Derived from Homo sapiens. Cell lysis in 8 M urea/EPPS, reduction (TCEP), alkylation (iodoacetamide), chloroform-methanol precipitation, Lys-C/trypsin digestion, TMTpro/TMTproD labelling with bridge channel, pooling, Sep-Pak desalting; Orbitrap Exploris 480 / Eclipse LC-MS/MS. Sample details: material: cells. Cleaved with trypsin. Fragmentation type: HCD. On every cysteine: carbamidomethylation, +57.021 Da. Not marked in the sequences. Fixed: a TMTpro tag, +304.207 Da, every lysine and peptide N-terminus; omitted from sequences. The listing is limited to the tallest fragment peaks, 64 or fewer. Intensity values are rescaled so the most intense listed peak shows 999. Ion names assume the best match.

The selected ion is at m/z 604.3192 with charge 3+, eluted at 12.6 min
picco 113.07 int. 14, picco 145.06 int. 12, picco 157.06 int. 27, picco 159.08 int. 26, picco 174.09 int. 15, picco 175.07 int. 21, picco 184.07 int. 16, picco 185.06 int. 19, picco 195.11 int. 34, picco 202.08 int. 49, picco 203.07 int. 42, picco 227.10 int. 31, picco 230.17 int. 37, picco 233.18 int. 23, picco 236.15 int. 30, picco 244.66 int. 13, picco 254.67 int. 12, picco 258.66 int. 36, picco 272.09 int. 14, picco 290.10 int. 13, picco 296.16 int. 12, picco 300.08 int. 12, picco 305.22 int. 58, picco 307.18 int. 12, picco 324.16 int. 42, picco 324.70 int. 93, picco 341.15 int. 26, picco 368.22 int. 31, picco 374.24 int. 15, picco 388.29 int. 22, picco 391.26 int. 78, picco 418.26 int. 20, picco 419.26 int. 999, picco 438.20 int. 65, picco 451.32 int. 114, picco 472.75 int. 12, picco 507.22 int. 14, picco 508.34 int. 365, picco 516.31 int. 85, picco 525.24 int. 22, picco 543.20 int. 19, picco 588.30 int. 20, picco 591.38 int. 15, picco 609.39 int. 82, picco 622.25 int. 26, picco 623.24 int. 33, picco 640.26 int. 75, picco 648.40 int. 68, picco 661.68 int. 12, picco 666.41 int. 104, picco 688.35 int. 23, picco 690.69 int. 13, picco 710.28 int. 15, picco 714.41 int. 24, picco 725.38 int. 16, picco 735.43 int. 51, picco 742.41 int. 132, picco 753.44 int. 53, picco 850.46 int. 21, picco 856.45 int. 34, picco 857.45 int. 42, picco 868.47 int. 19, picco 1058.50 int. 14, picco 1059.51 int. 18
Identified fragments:
- 419.26: b1
- 508.34: y2
- 742.41: b4
- 451.32: y1
- 666.41: y4
- 324.70: y4-H2O++
- 516.31: b2
- 609.39: y3
- 391.26: a1
- 640.26: internal-PPENSD
- 648.40: y4-H2O
- 438.20: internal-PPEN
- 305.22: cleaved tag
- 753.44: y5
- 735.43: y5-H2O
- 202.08: internal-NS
- 324.16: internal-PPE
- 203.07: internal-SD
- 856.45: b5
- 195.11: internal-PP
- 368.22: y5-H2O++
- 227.10: internal-PE
- 159.08: internal-GT
- 341.15: internal-PEN
- 714.41: a4
- 175.07: internal-SD-CO
- 850.46: y6-H2O
- 868.47: y6
- 543.20: internal-PENSD
- 185.06: internal-SD-H2O
- 725.38: b4-NH3
- 184.07: internal-NS-H2O
- 174.09: internal-NS-CO
- 591.38: y3-H2O
- 272.09: internal-SDS-H2O
- 1058.50: b7
- 290.10: internal-SDS
- 254.67: y2++
- 145.06: internal-SG
Sequences that fit:
#1 NPPENSDSGTGK: near certain, 99%
Modifications: only the fixed ones | Calculated mass: 1809.9354 Da | Intensity explained: 85% | Bond coverage: 10 of 11 | Source protein: Eukaryotic translation initiation factor 5 (EIF5, P55010) | Taxon: Homo sapiens